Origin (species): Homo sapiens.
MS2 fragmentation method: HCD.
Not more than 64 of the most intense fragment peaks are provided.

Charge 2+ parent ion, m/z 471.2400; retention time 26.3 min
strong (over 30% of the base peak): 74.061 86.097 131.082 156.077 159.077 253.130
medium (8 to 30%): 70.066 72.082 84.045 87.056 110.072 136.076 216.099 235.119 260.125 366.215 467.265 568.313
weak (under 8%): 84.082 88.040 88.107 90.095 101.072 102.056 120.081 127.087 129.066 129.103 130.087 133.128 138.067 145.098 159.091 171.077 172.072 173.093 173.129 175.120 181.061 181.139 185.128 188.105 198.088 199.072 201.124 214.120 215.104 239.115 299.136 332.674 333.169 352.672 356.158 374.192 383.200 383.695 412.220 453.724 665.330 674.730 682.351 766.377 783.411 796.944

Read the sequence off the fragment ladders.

With a charge of 2+, the precursor at m/z 471.2400 amounts to 940.465 Da as a neutral molecule.

y ions, from the C-terminus, starting at water plus a proton (19.018):
y1 156.077: +137.059 = H
y2 253.130: +97.053 = P
y3 366.215: +113.085 = L/I
y4 467.265: +101.050 = T
y5 568.313: +101.048 = T
y6 682.351: +114.038 = N
Remainder from the last y ion to MH+: 259.12 = maybe K + M; order not shown

b ions: N-terminus first, starting mass one proton (1.007):
b2 159.077: +158.070 = maybe A + S, or G + T; order not shown
b3 260.125: +101.048 = T

Reading, N- to C-terminus: <gap 158.070>TNTTLPH (unresolved stretches are given as masses). Any L could be I.

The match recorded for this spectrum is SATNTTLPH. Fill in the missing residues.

SA weighs 158.069, for the gap of 158.070.
The whole peptide comes to 940.461 Da, against 940.465 measured.

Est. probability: 99%
Ions assigned: y1+ (156.077); y2+ (253.130); y3+ (366.215); y4+ (467.265); y5+ (568.313); y6+ (682.351); b2+ (159.077); b3+ (260.125); y1-H2O+ (138.067); y2-H2O+ (235.119); y6-NH3+ (665.330); y6-H2O++ (332.674); y6-NH3++ (333.169); y7-NH3+ (766.377); y7-H2O++ (383.200); y7-NH3++ (383.695); b4-H2O+ (356.158); a2+ (131.082); internal-AT-CO (145.098); internal-AT (173.093); internal-TN-CO (188.105); internal-TN-H2O (198.088); internal-TN (216.099); imm(P) (70.066); imm(T) (74.061); imm(L/I) (86.097); imm(N) (87.056); imm(H) (110.072)